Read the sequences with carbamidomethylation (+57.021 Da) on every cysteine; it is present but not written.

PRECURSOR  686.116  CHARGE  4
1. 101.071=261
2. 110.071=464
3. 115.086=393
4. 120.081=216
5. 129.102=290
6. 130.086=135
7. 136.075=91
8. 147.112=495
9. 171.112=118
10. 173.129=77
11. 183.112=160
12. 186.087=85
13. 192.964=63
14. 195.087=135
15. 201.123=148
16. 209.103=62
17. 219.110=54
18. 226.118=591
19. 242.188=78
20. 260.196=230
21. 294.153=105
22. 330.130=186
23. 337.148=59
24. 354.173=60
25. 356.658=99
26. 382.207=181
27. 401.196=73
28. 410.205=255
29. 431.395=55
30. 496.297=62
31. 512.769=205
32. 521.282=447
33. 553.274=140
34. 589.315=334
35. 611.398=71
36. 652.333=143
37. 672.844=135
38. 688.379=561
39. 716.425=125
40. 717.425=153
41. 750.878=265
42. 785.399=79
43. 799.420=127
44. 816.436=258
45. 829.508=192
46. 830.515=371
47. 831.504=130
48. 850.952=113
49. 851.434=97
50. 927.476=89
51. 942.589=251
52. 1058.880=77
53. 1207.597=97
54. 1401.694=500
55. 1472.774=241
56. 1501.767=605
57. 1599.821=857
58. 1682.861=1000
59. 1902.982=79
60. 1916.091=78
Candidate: ISSQHVANWLAHGVVTPQQVDDVLK
Estimated confidence: secure
Mods: none
Formula: C122H193N35O37
Theoretical neutral mass: 2740.4297 Da
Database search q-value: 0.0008
Measured neutral mass: 2740.435 Da
Assigned peaks:
1. 101.071=261 "Imm-Q"
2. 110.071=464 "Imm-H"
3. 115.086=393 "none"
4. 120.081=216 "none"
5. 129.102=290 "y1-H2O"
6. 130.086=135 "y1-NH3"
7. 136.075=91 "none"
8. 147.112=495 "y1"
9. 171.112=118 "int. VA"
10. 173.129=77 "a2"
11. 183.112=160 "b2-H2O"
12. 186.087=85 "int. AN"
13. 192.964=63 "none"
14. 195.087=135 "int. HG"
15. 201.123=148 "b2"
16. 209.103=62 "int. AH"
17. 219.110=54 "none"
18. 226.118=591 "int. PQ"
19. 242.188=78 "none"
20. 260.196=230 "y2"
21. 294.153=105 "int. HGV"
22. 330.130=186 "int. VDD"
23. 337.148=59 "none"
24. 354.173=60 "int. PQQ"
25. 356.658=99 "none"
26. 382.207=181 "none"
27. 401.196=73 "none"
28. 410.205=255 "b8-H2O++"
29. 431.395=55 "none"
30. 496.297=62 "none"
31. 512.769=205 "y9-NH3++"
32. 521.282=447 "y9++"
33. 553.274=140 "b5"
34. 589.315=334 "y5"
35. 611.398=71 "none"
36. 652.333=143 "b6"
37. 672.844=135 "b12++"
38. 688.379=561 "y6"
39. 716.425=125 "none"
40. 717.425=153 "none"
41. 750.878=265 "b14++"
42. 785.399=79 "none"
43. 799.420=127 "y7-NH3"
44. 816.436=258 "y7"
45. 829.508=192 "none"
46. 830.515=371 "none"
47. 831.504=130 "none"
48. 850.952=113 "b16++"
49. 851.434=97 "none"
50. 927.476=89 "y8-NH3"
51. 942.589=251 "none"
52. 1058.880=77 "none"
53. 1207.597=97 "none"
54. 1401.694=500 "b13"
55. 1472.774=241 "none"
56. 1501.767=605 "none"
57. 1599.821=857 "b15"
58. 1682.861=1000 "b16-H2O"
59. 1902.982=79 "none"
60. 1916.091=78 "none"

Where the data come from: Protease: trypsin. The experiment used Q Exactive as its mass spectrometer. Fragment peaks have been charge-reduced to 1+ wherever their charge could be determined.